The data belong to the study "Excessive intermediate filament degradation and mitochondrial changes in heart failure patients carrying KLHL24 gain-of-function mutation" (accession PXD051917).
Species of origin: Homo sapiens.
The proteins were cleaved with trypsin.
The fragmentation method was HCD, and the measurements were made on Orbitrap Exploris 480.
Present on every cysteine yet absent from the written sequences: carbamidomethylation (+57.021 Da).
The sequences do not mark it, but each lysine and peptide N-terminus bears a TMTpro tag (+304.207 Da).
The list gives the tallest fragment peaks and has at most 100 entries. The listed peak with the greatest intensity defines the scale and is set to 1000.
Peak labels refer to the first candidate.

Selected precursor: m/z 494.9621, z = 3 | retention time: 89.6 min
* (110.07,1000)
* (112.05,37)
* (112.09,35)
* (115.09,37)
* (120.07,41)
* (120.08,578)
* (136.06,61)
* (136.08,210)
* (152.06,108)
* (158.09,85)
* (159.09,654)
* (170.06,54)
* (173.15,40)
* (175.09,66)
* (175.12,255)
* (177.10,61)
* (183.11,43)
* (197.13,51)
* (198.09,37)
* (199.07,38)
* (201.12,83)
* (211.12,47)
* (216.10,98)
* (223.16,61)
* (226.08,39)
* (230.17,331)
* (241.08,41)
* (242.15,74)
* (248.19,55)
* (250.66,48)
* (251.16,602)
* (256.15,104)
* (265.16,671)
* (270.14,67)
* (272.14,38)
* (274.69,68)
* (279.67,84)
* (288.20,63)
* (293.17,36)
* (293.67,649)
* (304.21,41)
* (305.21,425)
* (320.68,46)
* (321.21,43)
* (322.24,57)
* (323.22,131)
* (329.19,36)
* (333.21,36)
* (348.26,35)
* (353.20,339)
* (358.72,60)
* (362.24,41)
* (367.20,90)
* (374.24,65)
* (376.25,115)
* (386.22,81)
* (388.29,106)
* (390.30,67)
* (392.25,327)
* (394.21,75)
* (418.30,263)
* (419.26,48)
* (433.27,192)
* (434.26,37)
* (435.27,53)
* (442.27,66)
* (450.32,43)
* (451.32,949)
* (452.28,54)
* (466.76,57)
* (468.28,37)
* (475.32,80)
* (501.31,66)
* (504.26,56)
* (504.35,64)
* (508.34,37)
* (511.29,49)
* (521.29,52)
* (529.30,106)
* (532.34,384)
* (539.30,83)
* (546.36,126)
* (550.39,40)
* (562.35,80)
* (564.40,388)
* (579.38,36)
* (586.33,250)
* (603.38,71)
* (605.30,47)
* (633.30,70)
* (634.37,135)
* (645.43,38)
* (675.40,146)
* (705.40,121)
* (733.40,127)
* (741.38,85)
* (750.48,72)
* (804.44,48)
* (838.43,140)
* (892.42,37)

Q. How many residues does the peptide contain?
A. It has 7 residues.

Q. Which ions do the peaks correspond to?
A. [(451.32, "y1 +K"), (564.40, "y2 +L"), (750.48, "y3 +W"), (392.25, "b1 +S"), (529.30, "b2 +H"), (265.16, "b2^2"), (586.33, "b3 +G"), (293.67, "b3^2"), (733.40, "b4 +F"), (367.20, "b4^2"), (511.29, "b2-H2O"), (256.15, "b2-H2O^2"), (501.31, "a2"), (705.40, "a4"), (504.26, "int(GFWL)"), (110.07, "imm. H"), (120.08, "imm. F"), (159.09, "imm. W"), (305.21, "cleaved tag")]

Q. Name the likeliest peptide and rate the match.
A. SHGFWLK
Confidence in the match: 99%